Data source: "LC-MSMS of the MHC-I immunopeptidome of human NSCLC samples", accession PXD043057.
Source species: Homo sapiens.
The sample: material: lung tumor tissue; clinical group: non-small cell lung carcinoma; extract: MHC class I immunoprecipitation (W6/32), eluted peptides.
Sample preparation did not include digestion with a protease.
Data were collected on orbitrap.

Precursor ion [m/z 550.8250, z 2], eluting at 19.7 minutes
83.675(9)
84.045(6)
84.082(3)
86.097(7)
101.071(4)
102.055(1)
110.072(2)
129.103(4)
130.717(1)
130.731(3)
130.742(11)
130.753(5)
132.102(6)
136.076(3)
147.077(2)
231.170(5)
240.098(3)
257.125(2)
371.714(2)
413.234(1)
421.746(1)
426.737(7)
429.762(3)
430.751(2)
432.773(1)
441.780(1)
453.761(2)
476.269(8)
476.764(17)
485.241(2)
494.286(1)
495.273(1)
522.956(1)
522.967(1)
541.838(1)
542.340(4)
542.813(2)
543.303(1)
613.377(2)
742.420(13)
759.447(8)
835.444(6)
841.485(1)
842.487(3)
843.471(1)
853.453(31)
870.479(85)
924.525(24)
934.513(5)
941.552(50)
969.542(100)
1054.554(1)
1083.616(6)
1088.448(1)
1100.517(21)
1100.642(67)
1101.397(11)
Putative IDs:
1. RKKEAEQVL, probability 98%
Chemical formula: C47H85N15O15
Calculated monoisotopic mass: 1099.6350 Da
Mass error: +0.4 ppm
Share of listed intensity explained: 73%
Measured neutral mass: 1099.635 Da
Order taken from the database: R1-E4
Interpreted peaks:
83.675(9) "?"
84.045(6) "imm E-H2O"
84.082(3) "imm K-NH3"
86.097(7) "imm L/I"
101.071(4) "imm Q"
102.055(1) "imm E"
110.072(2) "?"
129.103(4) "?"
130.717(1) "?"
130.731(3) "?"
130.742(11) "?"
130.753(5) "?"
132.102(6) "y1"
136.076(3) "?"
147.077(2) "?"
231.170(5) "y2"
240.098(3) "?"
257.125(2) "?"
371.714(2) "b6(2+)"
413.234(1) "?"
421.746(1) "?"
426.737(7) "b7-H2O(2+)"
429.762(3) "?"
430.751(2) "?"
432.773(1) "?"
441.780(1) "?"
453.761(2) "?"
476.269(8) "b8-H2O(2+)"
476.764(17) "b8-NH3(2+)"
485.241(2) "?"
494.286(1) "?"
495.273(1) "?"
522.956(1) "?"
522.967(1) "?"
541.838(1) "?"
542.340(4) "b4"
542.813(2) "?"
543.303(1) "?"
613.377(2) "b5"
742.420(13) "b6"
759.447(8) "?"
835.444(6) "?"
841.485(1) "?"
842.487(3) "a7"
843.471(1) "?"
853.453(31) "b7-NH3"
870.479(85) "b7"
924.525(24) "?"
934.513(5) "?"
941.552(50) "a8"
969.542(100) "b8"
1054.554(1) "?"
1083.616(6) "?"
1088.448(1) "?"
1100.517(21) "?"
1100.642(67) "precursor"
1101.397(11) "?"